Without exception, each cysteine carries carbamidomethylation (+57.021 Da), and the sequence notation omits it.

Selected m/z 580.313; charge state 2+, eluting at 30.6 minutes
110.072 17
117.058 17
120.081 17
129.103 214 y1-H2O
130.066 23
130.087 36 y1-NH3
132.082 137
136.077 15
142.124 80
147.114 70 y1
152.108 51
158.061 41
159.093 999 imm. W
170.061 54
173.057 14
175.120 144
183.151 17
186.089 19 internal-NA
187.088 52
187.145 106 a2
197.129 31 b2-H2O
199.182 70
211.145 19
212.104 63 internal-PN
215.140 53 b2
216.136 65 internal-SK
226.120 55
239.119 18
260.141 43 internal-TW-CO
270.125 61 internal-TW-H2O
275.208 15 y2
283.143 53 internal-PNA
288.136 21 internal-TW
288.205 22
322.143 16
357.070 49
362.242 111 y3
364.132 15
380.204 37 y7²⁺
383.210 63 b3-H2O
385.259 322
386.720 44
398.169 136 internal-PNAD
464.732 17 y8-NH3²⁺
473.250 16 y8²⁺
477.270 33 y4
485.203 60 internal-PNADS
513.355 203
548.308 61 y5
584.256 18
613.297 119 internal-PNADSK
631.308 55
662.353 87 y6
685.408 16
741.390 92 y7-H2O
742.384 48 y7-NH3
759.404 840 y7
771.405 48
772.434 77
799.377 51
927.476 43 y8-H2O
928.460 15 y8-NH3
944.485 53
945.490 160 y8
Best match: LTWPNADSKK
ID confidence: 0.99
Formula: C52H82N14O16; Monoisotopic mass: 1158.6033 Da; Intensity explained: 67%; Cleavages seen: 8 of 9; Species: Homo sapiens; Order not fixed by the main ion series: L1-T2

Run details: Organism of origin: Homo sapiens. For digestion, trypsin was used. The fragmentation method was HCD.